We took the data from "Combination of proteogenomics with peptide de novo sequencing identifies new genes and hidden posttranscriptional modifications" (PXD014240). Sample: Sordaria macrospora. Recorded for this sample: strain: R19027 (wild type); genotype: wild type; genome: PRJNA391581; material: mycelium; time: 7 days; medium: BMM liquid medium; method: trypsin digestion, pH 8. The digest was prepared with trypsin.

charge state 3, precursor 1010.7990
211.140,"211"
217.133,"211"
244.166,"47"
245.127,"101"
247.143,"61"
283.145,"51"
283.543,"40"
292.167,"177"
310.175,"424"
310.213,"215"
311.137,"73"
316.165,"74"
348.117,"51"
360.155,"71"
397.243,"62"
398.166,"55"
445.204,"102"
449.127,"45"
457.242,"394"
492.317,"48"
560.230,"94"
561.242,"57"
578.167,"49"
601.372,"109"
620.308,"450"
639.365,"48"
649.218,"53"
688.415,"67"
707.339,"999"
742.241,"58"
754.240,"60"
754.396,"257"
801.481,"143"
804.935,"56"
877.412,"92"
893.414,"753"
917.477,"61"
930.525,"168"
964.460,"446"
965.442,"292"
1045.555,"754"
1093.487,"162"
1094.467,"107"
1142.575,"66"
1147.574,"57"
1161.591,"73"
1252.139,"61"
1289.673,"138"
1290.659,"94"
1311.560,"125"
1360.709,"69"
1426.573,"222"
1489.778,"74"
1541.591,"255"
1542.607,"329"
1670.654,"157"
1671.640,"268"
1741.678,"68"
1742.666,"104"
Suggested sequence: KYPIVSIEDPFAEDDW(diox)EAWSYFYK
ID confidence: high, 90%
Modifications: dioxidation on W16 | Monoisotopic mass: 3029.3647 Da | Protein: Enolase (SMACR_00379, A0A8S8ZQ61) | Species: Sordaria macrospora | Observed mass: 3029.375 Da | Residues whose order the peaks leave open: K1-Y2, P3-V5, S6-I7, P10-F11, Y23-K24
Fragment ions:
* 217.133 = int(PF-CO)
* 245.127 = int(PF)
* 283.145 = int(YF-CO)
* 292.167 = b2
* 310.175 = y2
* 310.213 = int(PIV)
* 311.137 = int(YF)
* 316.165 = int(PFA)
* 348.117 = int(W(diox)E)
* 360.155 = int(DPF)
* 397.243 = int(PIVS)
* 398.166 = int(SYF)
* 445.204 = int(PFAE)
* 449.127 = int(DDW(diox))
* 457.242 = y3
* 560.230 = int(PFAED)
* 578.167 = int(EDDW(diox))
* 601.372 = b5
* 620.308 = y4
* 639.365 = int(PIVSIE)
* 707.339 = y5
* 801.481 = b7
* 893.414 = y6
* 930.525 = b8
* 964.460 = y7
* 1045.555 = b9
* 1093.487 = y8
* 1289.673 = b11
* 1311.560 = y9
* 1360.709 = b12
* 1426.573 = y10
* 1489.778 = b13
* 1670.654 = y12
* 1741.678 = y13